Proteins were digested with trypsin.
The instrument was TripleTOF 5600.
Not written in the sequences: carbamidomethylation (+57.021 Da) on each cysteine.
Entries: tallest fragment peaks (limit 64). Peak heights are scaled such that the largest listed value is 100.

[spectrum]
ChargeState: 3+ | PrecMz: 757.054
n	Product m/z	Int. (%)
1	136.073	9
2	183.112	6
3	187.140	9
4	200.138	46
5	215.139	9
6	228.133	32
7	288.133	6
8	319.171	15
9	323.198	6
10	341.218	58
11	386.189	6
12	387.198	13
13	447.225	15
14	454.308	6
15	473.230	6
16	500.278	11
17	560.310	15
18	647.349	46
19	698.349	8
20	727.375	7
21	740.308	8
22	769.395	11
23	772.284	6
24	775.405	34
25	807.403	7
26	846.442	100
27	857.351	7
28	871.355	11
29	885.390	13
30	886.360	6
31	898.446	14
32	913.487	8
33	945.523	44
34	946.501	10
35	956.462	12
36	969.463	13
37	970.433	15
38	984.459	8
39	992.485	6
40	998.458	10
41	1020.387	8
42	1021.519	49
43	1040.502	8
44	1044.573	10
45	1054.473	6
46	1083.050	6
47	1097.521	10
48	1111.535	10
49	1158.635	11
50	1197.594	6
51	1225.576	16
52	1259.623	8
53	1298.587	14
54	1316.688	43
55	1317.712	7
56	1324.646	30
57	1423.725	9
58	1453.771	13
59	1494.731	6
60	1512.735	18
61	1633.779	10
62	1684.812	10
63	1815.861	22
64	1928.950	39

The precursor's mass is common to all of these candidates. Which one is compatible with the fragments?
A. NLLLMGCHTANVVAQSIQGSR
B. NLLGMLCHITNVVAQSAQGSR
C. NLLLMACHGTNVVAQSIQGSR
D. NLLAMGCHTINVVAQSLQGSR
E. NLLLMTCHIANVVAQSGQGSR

NLLLMACHGTNVVAQSIQGSR, labeled C. A count of matched b and y ions gives 22 for A, 6 for B, 25 for C, 19 for D and 10 for E.

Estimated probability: 0.99
Interpreted peaks:
* 200.138 = a2
* 228.133 = b2
* 319.171 = y3
* 341.218 = b3
* 447.225 = y4
* 454.308 = b4
* 560.310 = y5
* 647.349 = y6
* 727.375 = y14^2
* 775.405 = y7
* 807.403 = y15^2
* 846.442 = y8
* 945.523 = y9
* 956.462 = y18-NH3^2
* 992.485 = b9-H2O
* 1021.519 = y19^2
* 1044.573 = y10
* 1111.535 = b10
* 1158.635 = y11
* 1225.576 = b11
* 1316.688 = y13
* 1324.646 = b12
* 1423.725 = b13
* 1453.771 = y14
* 1494.731 = b14
* 1684.812 = y16
* 1815.861 = y17
* 1928.950 = y18